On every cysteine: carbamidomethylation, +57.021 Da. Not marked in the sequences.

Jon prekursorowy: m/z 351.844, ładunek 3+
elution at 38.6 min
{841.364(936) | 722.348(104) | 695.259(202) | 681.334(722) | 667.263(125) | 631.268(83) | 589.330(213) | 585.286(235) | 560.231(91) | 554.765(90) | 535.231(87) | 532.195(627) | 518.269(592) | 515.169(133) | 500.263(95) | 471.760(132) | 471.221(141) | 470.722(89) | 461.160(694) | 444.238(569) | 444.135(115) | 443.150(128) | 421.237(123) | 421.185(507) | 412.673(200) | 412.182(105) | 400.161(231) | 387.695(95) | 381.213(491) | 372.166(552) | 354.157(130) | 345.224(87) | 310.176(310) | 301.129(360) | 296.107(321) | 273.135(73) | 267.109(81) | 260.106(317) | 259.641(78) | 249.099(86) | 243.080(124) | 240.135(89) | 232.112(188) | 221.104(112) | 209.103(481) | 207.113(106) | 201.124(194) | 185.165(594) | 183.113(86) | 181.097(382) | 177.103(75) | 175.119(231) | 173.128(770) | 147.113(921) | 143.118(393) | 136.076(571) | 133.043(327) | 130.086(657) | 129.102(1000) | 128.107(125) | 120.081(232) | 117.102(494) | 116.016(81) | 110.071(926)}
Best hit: IVCYHAYK
Conf.: confident
Molecular formula: C49H72N12O12S
Monoisotopic mass: 1052.5113 Da
Cleavages seen: 7 of 7
Source protein: Large ribosomal subunit protein bL35 (rpmI, A0A857DE20)
Position in protein: 22-29
Precursor neutral mass: 1052.510 Da
Order not fixed by the main ion series: none
Labelled peaks: Imm-H (110.071), y(1)-H2O+ (129.102), y(1)-NH3+ (130.086), Imm-C(cam) (133.043), Imm-Y (136.076), y(1)+ (147.113), a(2)+ (185.165), y(4)++ (259.641), y(2)+ (310.176), internal-YHA (372.166), y(3)+ (381.213), y(6)-NH3++ (412.673), y(6)++ (421.185), internal-CYH (461.160), y(7)++ (470.722), y(4)-H2O+ (500.263), y(4)+ (518.269), internal-CYHA (532.195), internal-YHAY (535.231), internal-VCYH (560.231), y(5)+ (681.334), y(6)+ (841.364)

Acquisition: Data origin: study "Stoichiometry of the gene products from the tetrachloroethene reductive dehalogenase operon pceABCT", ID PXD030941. This one is from Dehalobacter restrictus. Protein cleavage by trypsin. Recorded with HCD fragmentation (instrument: Orbitrap Exploris 480).